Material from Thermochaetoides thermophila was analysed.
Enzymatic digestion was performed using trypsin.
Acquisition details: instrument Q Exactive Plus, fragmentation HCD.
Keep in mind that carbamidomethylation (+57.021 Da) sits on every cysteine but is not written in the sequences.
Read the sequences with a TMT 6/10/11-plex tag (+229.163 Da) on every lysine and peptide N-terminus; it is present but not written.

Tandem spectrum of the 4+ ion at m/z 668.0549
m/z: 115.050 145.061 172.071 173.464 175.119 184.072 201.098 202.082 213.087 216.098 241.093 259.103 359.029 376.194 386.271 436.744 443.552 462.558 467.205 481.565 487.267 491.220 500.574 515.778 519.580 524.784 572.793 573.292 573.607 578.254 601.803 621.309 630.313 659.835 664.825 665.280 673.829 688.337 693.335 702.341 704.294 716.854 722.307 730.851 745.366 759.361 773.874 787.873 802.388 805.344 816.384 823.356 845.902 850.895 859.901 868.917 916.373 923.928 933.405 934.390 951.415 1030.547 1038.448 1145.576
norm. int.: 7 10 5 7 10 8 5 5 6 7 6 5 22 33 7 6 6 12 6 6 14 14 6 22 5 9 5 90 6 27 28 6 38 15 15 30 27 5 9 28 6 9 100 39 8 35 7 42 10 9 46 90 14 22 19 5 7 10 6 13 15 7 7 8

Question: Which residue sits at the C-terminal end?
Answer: The residue is arginine (R).

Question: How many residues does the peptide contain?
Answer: Residues: 28.

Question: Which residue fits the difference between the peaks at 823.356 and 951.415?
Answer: The distance between the peaks is 128.059, which fits the residue mass of glutamine (Q), 128.059.

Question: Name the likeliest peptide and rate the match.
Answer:
* RPSSSAGTGN(+0.98)GGSGGGGGSQTGSSDSNR, probability 99%

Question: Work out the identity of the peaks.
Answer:
y1	175.119
y3	376.194
y4	491.220
y5	578.254
y6	665.280
y7	722.307
y8	823.356
y9	951.415
y10	1038.448
b1	386.271
b7++	436.744
b8++	487.267
b9	1030.547
b9++	515.778
b10	1145.576
b10++	573.292
b11++	601.803
b12++	630.313
b13++	673.829
b14++	702.341
b15++	730.851
b16++	759.361
b17++	787.873
b18++	816.384
b19++	859.901
b20++	923.928
y7-H2O	704.294
y8-H2O	805.344
y9-H2O	933.405
y9-NH3	934.390
y9-H2O++	467.205
b12-H2O++	621.309
b13-H2O++	664.825
b14-H2O++	693.335
b19-H2O++	850.895
internal GG	115.050
internal GS	145.061
internal GGG	172.071
internal SN-H2O	184.072
internal SN	202.082
internal SQ	216.098
internal GGSG	259.103

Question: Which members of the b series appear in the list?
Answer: b1, b7, b8, b9, b10, b11, b12, b13, b14, b15, b16, b17, b18, b19 and b20.

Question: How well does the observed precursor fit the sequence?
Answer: The calculated m/z is 668.0541, so the error is +1.2 ppm.